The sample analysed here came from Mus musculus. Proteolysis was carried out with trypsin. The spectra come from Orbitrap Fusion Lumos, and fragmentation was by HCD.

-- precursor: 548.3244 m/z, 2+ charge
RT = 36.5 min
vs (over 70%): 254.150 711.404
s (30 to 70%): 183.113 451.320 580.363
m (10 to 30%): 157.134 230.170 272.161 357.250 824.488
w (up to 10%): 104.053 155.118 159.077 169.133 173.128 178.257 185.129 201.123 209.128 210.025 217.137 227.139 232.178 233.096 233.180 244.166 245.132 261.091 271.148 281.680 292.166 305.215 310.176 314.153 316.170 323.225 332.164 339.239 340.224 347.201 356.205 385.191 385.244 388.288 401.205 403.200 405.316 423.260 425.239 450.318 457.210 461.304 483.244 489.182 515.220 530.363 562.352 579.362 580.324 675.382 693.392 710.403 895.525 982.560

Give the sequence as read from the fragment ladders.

Precursor m/z 548.3244 at 2+ works out to 1094.634 Da neutral mass.

y series read C-terminus first; origin at water plus a proton (19.018):
y1 451.320: +432.302 = K(+304.21)
y2 580.363: +129.043 = E
y3 711.404: +131.041 = M
y4 824.488: +113.084 = L/I
y5 895.525: +71.037 = A
y6 982.560: +87.035 = S
From the last y ion to the intact peptide (MH+): 113.08 = L/I

Beginning at a proton (1.007), read the b ions from the N-terminus:
b2 201.123: +200.116 = possibly L/I + S, or T + V
b3 272.161: +71.038 = A
b4 385.244: +113.083 = L/I
Last b -> MH+ - H2O (whole peptide): 692.39 = an unassigned stretch

Peptide match LSAIMEK[TMTpro]; calc. mass 1094.633 Da. Caveat: nothing in these steps tells L from I.

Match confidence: 99%
Assigned peaks: y1 451.320, y2 580.363, y3 711.404, y4 824.488, y5 895.525, y6 982.560, b2 201.123, b3 272.161, b4 385.244, y2-H2O 562.352, y3-H2O 693.392, b2-H2O 183.113, b3-H2O 254.150, a2 173.128, a3 244.166, a4 357.250, internal AI-CO 157.134, internal SA 159.077, internal AI 185.129, internal IM-CO 217.137, internal ME-CO 233.096, internal IM 245.132, internal ME 261.091, internal AIM 316.170, internal SAIM 403.200, imm M 104.053, cleaved tag 305.215